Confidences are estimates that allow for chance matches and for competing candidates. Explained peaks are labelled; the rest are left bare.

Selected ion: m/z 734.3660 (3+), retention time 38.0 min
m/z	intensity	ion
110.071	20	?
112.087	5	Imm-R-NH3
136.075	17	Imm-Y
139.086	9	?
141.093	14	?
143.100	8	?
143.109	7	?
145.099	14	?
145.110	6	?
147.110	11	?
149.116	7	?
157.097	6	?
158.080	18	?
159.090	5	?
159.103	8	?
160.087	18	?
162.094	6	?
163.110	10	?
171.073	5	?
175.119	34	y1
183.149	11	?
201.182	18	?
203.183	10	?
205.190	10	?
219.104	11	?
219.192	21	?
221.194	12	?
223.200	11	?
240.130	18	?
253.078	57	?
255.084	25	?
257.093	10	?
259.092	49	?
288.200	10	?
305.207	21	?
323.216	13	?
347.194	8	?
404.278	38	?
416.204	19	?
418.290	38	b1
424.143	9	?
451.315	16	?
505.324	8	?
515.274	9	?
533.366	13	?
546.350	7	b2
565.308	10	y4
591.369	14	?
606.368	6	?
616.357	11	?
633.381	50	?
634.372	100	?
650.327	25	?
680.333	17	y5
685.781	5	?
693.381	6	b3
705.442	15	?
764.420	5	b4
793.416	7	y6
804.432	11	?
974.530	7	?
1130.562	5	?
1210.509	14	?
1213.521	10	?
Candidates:
* [iTRAQ8plex]-LQM[Oxidation]AQSDAN[Deamidated]QIN[Deamidated]NLYR (speculative)
* [iTRAQ8plex]-LQM[Oxidation]AQSDANQIN[Deamidated]NLYR selected as M+1 (speculative)
* [iTRAQ8plex]-LQM[Oxidation]AQSDANQ[Deamidated]IN[Deamidated]NLYR (speculative)
* [iTRAQ8plex]-LQM[Oxidation]AQ[Deamidated]SDANQIN[Deamidated]NLYR (speculative)

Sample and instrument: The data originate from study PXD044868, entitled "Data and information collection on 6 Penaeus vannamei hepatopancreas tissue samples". Organism of origin: Penaeus vannamei. Experimental condition: material: hepatopancreas; treatment: white spot syndrome virus infection; time: 12 h post infection. Cleaved with trypsin. Recorded on Q Exactive HF.